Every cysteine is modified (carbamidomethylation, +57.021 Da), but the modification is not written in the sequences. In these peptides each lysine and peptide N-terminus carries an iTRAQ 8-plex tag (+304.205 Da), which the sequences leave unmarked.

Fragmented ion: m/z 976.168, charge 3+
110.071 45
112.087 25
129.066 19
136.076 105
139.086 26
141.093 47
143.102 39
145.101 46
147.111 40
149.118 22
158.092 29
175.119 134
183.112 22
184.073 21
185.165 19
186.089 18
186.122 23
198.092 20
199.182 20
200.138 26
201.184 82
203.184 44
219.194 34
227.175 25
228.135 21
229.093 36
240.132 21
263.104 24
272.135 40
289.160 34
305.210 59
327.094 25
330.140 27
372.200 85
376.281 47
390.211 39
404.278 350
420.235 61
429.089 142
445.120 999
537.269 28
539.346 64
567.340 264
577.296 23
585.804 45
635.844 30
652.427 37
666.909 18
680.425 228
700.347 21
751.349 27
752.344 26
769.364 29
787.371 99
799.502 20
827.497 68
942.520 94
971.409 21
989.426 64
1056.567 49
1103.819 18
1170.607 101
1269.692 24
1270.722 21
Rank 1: VYLFDNNVILSGANLSDSYFTNR, very strong
Molecular formula: C125[13C]7H200N33[15N]O41 | Intensity explained: 54% | Observed mass: 2925.482 Da | Order not shown by the fragments: I9-L15, S16-D17
Peak assignments:
ion	m/z
y1 +R	175.12
y2 +N	289.16
y3 +T	390.21
y4 +F	537.27
y5 +Y	700.35
y6 +S	787.37
y8 +SD	989.43
b1 +V	404.28
b2 +Y	567.34
b3 +L	680.43
b4 +F	827.50
b5 +D	942.52
b6 +N	1056.57
b7 +N	1170.61
b8 +V	1269.69
y1-NH3	158.09
y2-NH3	272.14
y3-H2O	372.20
y6-H2O	769.36
y8-H2O	971.41
a1	376.28
a2	539.35
a3	652.43
a4	799.50
int(GA)	129.07
int(AN)	186.09
int(IL-CO)	199.18
int(NL-CO)	200.14
int(IL)	227.18
int(NL)	228.14
int(NN)	229.09
int(FD)	263.10
int(SGAN)	330.14
Imm-R-NH3	112.09
Imm-Y	136.08
tag ion	305.21

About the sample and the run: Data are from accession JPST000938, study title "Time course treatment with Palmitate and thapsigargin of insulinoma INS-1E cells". Sample origin: Rattus rattus. Experimental condition: material: INS-1E insulinoma cells; strain: INS-1E. Protease used: trypsin. Instrument: LTQ Orbitrap Velos, HCD.